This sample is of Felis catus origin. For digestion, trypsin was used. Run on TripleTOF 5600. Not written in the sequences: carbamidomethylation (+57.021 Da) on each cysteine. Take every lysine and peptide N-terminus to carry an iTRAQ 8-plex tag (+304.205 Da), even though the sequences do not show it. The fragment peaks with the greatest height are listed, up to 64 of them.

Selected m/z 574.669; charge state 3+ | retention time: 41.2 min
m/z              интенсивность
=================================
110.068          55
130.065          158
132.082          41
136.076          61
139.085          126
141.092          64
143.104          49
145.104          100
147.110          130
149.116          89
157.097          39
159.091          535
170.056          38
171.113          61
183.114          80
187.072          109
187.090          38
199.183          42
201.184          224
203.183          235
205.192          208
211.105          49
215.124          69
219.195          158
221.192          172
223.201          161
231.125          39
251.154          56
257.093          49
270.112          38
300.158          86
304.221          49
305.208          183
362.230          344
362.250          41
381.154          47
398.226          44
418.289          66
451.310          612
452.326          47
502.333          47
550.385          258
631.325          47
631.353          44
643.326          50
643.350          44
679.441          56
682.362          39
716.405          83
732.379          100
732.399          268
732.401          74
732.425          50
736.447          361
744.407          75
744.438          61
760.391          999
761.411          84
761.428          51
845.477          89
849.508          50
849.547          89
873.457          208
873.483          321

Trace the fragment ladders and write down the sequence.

Given a precursor m/z of 574.669 and a charge of 3+, the neutral mass equals 1720.985 Da.

y ions, from the C-terminus, starting at water plus a proton (19.018):
y1 451.310: +432.292 = K(+304.21)
y2 550.385: +99.075 = V
y3 679.441: +129.056 = E
y4 736.447: +57.006 = G
y5 849.547: +113.100 = L/I
Spacing between the final y ion and MH+: 872.45 = a gap that this step does not resolve

Take a proton (1.007) as the start and read the b series from the N-terminus:
b1 362.230: +361.223 = G with the terminal +304.21
b ion 760.391: +398.161 = a gap that this step does not resolve
b ion 873.483: +113.092 = L/I

Combined: G[gap 398.161]LLGEVK. These steps give only the mass of each gap. L is written for L/I.

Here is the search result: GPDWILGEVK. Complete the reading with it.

PDW accounts for the 398.161 gap (calc. 398.159).
Calculated mass 1720.997 Da; observed 1720.985 Da.

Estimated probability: 0.99
Annotation: imm W 159.091; LG internal 171.113; GE internal 187.072; b1 362.230; y1 451.310; y2 550.385; y3 679.441; a4 732.399; y4 736.447; b4 760.391; a5 845.477; y5 849.547; b5 873.483